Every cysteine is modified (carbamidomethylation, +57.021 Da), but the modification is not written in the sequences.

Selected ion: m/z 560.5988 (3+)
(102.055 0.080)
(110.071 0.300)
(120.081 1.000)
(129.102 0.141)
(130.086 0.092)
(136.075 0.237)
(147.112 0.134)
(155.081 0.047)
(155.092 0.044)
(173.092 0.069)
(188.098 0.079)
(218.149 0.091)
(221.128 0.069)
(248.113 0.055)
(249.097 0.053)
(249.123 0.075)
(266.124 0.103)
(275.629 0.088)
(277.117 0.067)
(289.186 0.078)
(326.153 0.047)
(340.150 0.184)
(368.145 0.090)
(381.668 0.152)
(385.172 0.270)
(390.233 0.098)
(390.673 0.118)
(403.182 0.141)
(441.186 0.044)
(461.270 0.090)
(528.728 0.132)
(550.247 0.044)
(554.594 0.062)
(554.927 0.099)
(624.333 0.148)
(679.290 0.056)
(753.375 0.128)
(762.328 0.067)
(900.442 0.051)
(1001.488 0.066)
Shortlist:
1) HQHFETFEYATAAK - 99%
Modified residues: none | Precursor error: +0.4 ppm | Intensity explained: 94% | Bond coverage: 12 of 13 | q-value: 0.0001
Assigned peaks: 102.055 [imm(E)], 110.071 [imm(H)], 120.081 [imm(F)], 129.102 [y1-18], 130.086 [y1-17], 136.075 [imm(Y)], 147.112 [y1], 155.081 [internal-AT-18], 173.092 [internal-AT], 218.149 [y2], 221.128 [internal-TF-28], 248.113 [b2-18], 249.097 [b2-17], 249.123 [internal-TF], 266.124 [b2], 275.629 [b4^2], 277.117 [internal-FE], 289.186 [y3], 340.150 [b5^2], 381.668 [b6-18^2], 385.172 [b3-18], 390.233 [y4], 390.673 [b6^2], 403.182 [b3], 461.270 [y5], 528.728 [b8^2], 550.247 [b4], 554.594 [precursor-18^3], 554.927 [precursor-18^3 13C], 624.333 [y6], 679.290 [b5], 753.375 [y7], 762.328 [b6-18], 900.442 [y8], 1001.488 [y9]

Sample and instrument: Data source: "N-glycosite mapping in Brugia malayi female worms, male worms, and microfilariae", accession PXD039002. The sample analysed here came from Brugia malayi. The sample: material: whole worms; time: adult male; treatment: PNGase F deglycosylation in 18O water; extract: total tryptic peptides (no enrichment). Proteolytic enzyme: trypsin. What were the spectra measured on? Q Exactive.